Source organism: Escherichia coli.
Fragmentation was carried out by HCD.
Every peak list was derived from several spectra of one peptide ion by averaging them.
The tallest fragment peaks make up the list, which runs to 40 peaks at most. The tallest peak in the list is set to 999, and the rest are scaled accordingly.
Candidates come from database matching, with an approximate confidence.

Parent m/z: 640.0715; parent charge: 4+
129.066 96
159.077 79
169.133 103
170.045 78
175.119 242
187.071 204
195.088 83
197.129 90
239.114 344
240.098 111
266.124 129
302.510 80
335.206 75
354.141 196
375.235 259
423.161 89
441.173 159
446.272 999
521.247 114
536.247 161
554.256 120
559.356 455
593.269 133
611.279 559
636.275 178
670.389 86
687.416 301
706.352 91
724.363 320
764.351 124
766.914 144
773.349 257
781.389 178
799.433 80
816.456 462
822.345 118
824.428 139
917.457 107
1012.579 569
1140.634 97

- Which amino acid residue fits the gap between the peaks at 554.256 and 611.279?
  The two peaks differ by 57.023; this matches glycine (G), residue mass 57.021.

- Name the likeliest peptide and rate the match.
  THDSIGLGEDGPTHQPVEQIASLR
Match confidence: 99%

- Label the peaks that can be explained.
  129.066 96 none
159.077 79 AS internal
169.133 103 PV-CO internal
170.045 78 none
175.119 242 y1
187.071 204 GE internal
195.088 83 none
197.129 90 PV internal
239.114 344 b2
240.098 111 none
266.124 129 HQ internal
302.510 80 none
335.206 75 y6-H2O++
354.141 196 b3
375.235 259 y3
423.161 89 b4-H2O
441.173 159 b4
446.272 999 y4
521.247 114 none
536.247 161 b5-H2O
554.256 120 b5
559.356 455 y5
593.269 133 b6-H2O
611.279 559 b6
636.275 178 none
670.389 86 y6-NH3
687.416 301 y6
706.352 91 none
724.363 320 b7
764.351 124 b15-H2O++
766.914 144 y14++
773.349 257 b15++
781.389 178 b8
799.433 80 y7-NH3
816.456 462 y7
822.345 118 none
824.428 139 y15++
917.457 107 y17++
1012.579 569 y9
1140.634 97 y10